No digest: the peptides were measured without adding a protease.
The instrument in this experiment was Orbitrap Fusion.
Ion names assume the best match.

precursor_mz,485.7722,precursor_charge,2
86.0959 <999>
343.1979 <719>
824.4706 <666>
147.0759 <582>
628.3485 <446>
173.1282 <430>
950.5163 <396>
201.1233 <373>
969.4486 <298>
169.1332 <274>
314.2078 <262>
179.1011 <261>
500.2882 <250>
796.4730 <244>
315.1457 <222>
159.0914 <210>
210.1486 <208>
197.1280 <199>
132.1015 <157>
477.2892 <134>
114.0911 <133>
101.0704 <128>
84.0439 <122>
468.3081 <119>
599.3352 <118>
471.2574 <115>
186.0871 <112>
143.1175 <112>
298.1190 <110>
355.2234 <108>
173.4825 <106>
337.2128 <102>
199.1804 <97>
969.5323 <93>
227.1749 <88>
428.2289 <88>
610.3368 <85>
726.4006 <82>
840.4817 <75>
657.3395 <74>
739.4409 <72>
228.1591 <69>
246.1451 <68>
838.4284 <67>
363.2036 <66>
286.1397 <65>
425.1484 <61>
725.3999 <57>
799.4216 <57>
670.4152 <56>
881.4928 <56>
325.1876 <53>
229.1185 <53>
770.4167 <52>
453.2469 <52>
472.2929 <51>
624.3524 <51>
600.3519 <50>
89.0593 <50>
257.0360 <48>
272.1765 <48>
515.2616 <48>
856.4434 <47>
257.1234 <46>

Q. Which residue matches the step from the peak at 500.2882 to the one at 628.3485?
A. The step is 128.0603; glutamine (Q) has residue mass 128.0586 and matches it.

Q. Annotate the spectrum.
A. 84.0439 imm Q-NH3 | 86.0959 imm L/I | 101.0704 imm Q | 147.0759 y2 | 159.0914 imm W | 169.1332 int PV-CO | 173.1282 a2 | 197.1280 int PV | 199.1804 int LI-CO | 201.1233 b2 | 227.1749 int LI | 246.1451 y3 | 314.2078 b3 | 315.1457 int WQ | 325.1876 y4-H2O | 343.1979 y4 | 428.2289 int IWQ | 471.2574 y5 | 472.2929 a4 | 500.2882 b4 | 600.3519 a5 | 610.3368 b5-H2O | 628.3485 b5 | 657.3395 y6 | 725.3999 b6 | 770.4167 y7 | 796.4730 a7 | 824.4706 b7 | 881.4928 b8

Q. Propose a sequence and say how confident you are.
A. SLIWQPVGA 99%

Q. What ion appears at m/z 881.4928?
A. m/z 881.4928 is b8: the first 8 residues (SLIWQPVG), charge 1+.